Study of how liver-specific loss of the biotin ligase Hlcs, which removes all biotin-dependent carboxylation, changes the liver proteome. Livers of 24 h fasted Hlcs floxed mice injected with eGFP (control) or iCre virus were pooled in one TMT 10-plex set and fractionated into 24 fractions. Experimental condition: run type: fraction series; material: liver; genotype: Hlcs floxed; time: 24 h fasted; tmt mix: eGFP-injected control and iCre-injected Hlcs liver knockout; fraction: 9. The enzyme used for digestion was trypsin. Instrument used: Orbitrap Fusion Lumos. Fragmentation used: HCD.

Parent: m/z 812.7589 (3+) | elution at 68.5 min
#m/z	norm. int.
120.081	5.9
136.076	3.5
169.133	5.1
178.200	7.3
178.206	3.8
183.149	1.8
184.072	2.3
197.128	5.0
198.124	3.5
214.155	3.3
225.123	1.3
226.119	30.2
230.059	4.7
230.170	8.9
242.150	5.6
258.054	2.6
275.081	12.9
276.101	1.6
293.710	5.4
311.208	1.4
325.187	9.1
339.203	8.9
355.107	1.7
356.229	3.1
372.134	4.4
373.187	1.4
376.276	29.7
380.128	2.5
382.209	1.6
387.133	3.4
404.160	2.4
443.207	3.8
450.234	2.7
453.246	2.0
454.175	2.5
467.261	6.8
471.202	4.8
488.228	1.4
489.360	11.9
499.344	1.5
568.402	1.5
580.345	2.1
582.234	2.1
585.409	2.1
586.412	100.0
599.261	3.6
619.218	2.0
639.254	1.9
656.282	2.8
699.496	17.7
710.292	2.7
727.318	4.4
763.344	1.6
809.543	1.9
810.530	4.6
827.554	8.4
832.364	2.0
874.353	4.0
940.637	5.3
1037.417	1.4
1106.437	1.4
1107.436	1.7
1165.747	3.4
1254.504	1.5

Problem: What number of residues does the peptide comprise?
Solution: Residue count: 19.

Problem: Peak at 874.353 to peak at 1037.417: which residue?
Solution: The difference is 163.064, which corresponds to tyrosine (Y), residue mass 163.063.

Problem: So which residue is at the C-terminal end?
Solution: K, lysine.

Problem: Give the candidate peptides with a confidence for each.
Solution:
1) C(+57.02)NPVQGAM(+15.99)YSFPQIQLPLK(+229.16) | 99%

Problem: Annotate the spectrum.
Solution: 376.276 [y1], 489.360 [y2], 586.412 [y3], 293.710 [y3(2+)], 699.496 [y4], 827.554 [y5], 940.637 [y6], 1165.747 [y8], 275.081 [b2], 372.134 [b3], 471.202 [b4], 599.261 [b5], 656.282 [b6], 727.318 [b7], 874.353 [b8], 1037.417 [b9], 568.402 [y3-H2O], 810.530 [y5-NH3], 258.054 [b2-NH3], 355.107 [b3-NH3], 454.175 [b4-NH3], 582.234 [b5-NH3], 639.254 [b6-NH3], 710.292 [b7-NH3], 1106.437 [b10-H2O], 443.207 [a4], 169.133 [int. PV-CO], 197.128 [int. PV], 198.124 [int. PQ-CO], 214.155 [int. QI-CO], 226.119 [int. PQ], 242.150 [int. QI], 276.101 [int. GAM(+15.99)], 325.187 [int. PVQ], 339.203 [int. PQI], 373.187 [int. FPQ], 382.209 [int. PVQG], 404.160 [int. QGAM(+15.99)], 453.246 [int. PVQGA], 467.261 [int. PQIQ], 580.345 [int. PQIQL], 120.081 [Imm-F], 136.076 [Imm-Y], 230.170 [cleaved tag], 1107.436 [b10-H2O isotope]

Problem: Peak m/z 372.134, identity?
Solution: The ion b3 gives the peak at m/z 372.134; it corresponds to the first 3 residues (CNP), charge 1+.

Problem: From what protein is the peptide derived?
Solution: Alanine aminotransferase 1 (Gpt, Q8QZR5), residues 405 to 423.